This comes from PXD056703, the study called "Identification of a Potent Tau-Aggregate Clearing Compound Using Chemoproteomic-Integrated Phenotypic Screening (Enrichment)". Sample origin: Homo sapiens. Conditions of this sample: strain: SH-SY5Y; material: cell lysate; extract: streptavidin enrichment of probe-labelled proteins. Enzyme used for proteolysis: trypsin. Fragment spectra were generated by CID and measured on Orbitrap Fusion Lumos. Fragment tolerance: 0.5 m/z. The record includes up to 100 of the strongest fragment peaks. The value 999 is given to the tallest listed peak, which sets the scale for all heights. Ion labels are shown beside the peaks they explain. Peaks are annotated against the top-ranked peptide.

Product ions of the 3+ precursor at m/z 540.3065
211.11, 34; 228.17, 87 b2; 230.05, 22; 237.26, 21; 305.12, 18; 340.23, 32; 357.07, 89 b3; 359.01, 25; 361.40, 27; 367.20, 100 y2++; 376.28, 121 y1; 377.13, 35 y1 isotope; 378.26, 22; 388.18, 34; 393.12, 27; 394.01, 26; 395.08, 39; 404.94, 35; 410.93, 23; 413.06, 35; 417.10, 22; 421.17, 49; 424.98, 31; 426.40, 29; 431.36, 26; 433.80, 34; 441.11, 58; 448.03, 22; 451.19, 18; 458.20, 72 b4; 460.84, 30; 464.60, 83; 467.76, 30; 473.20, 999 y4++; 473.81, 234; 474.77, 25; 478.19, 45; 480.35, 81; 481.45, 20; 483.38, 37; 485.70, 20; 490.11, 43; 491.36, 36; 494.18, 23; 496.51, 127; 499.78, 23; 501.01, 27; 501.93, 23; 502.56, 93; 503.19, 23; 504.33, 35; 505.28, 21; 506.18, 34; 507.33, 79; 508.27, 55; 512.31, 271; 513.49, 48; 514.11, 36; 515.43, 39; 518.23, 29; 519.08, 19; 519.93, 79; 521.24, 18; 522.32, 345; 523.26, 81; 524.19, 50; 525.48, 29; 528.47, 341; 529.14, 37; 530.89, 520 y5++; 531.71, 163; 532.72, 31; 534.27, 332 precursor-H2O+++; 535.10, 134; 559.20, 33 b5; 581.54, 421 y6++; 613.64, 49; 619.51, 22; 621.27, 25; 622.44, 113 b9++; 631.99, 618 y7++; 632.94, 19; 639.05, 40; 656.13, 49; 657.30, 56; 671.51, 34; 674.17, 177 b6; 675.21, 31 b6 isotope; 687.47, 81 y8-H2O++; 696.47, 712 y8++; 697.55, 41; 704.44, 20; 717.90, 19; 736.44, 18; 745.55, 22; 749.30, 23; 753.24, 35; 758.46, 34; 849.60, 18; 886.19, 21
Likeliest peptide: LNETTDPDK[TMT6plex]K[TMT6plex]
Reliability: 99%
PTMs: a TMT 6/10/11-plex tag on K9 and a TMT 6/10/11-plex tag on K10
Molecular formula: C64[13C]8H121N15[15N]2O24
Calculated monoisotopic mass: 1617.8979 Da
Precursor error: -0.2 ppm
Share of listed intensity explained: 52%
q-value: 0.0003
Species: Homo sapiens
Observed mass: 1617.898 Da